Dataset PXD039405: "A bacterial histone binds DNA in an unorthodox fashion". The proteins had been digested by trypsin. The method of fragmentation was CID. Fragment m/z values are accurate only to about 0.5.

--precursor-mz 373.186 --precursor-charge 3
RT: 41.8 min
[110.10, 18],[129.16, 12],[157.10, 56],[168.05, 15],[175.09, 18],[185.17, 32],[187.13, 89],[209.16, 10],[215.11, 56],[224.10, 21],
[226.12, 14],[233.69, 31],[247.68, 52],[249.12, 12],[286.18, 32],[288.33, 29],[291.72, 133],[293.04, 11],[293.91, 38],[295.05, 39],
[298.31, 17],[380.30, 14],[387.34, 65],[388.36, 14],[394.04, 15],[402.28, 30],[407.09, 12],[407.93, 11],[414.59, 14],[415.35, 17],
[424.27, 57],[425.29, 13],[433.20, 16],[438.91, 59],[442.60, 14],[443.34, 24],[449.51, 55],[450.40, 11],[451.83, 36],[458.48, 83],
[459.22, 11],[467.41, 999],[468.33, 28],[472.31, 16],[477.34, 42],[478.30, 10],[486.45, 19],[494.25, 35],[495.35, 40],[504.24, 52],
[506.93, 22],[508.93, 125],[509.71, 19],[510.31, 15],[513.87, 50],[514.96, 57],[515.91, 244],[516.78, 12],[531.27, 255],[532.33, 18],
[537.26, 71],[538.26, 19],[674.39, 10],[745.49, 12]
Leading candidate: SPGMAHLYNK
Estimated probability: 0.99
Mods: none
Bond coverage: 6 of 9
Species: Bdellovibrio bacteriovorus
Observed mass: 1116.536 Da
Order not shown by the fragments: A5-H6, Y8-K10
Peak annotations:
[110.10, 18] [?],[129.16, 12] [?],[157.10, 56] [a2],[168.05, 15] [?],[175.09, 18] [?],[185.17, 32] [b2],[187.13, 89] [b4^2],[209.16, 10] [?],[215.11, 56] [?],[224.10, 21] [b3-H2O],
[226.12, 14] [?],[233.69, 31] [?],[247.68, 52] [?],[249.12, 12] [?],[286.18, 32] [?],[288.33, 29] [?],[291.72, 133] [?],[293.04, 11] [?],[293.91, 38] [?],[295.05, 39] [?],
[298.31, 17] [?],[380.30, 14] [?],[387.34, 65] [?],[388.36, 14] [?],[394.04, 15] [?],[402.28, 30] [?],[407.09, 12] [?],[407.93, 11] [?],[414.59, 14] [?],[415.35, 17] [?],
[424.27, 57] [y3],[425.29, 13] [y3 M+1],[433.20, 16] [?],[438.91, 59] [y7^2],[442.60, 14] [?],[443.34, 24] [?],[449.51, 55] [?],[450.40, 11] [?],[451.83, 36] [?],[458.48, 83] [?],
[459.22, 11] [?],[467.41, 999] [y8^2],[468.33, 28] [?],[472.31, 16] [?],[477.34, 42] [?],[478.30, 10] [?],[486.45, 19] [?],[494.25, 35] [?],[495.35, 40] [?],[504.24, 52] [?],
[506.93, 22] [?],[508.93, 125] [?],[509.71, 19] [?],[510.31, 15] [?],[513.87, 50] [?],[514.96, 57] [?],[515.91, 244] [y9^2],[516.78, 12] [?],[531.27, 255] [?],[532.33, 18] [?],
[537.26, 71] [y4],[538.26, 19] [y4 M+1],[674.39, 10] [?],[745.49, 12] [?]